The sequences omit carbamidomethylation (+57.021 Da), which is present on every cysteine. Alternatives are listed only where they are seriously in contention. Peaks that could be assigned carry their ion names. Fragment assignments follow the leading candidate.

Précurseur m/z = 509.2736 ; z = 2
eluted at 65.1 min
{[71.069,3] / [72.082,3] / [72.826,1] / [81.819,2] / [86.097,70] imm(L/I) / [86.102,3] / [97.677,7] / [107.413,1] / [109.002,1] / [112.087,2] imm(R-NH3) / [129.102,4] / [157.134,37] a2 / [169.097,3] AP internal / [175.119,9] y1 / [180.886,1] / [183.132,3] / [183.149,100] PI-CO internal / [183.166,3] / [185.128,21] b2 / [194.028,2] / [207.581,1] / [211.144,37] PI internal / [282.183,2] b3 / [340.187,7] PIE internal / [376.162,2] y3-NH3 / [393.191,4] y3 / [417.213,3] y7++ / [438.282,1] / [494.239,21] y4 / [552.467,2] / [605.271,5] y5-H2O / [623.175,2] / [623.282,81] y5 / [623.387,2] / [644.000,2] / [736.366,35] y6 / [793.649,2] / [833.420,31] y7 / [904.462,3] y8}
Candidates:
1. LAPIETSMR, probability 0.99
Mods: none; Calculated monoisotopic mass: 1016.5325 Da; Matched intensity: 91%; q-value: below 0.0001; Protein's organism: Leishmania tarentolae; Order not fixed by the main ion series: S7-M8

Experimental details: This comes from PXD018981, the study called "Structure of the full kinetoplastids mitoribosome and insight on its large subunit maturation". Organisms in this study: Leishmania tarentolae and Trypanosoma cruzi cruzi. Proteolytic enzyme: trypsin. How were the spectra acquired? On Q Exactive, using HCD.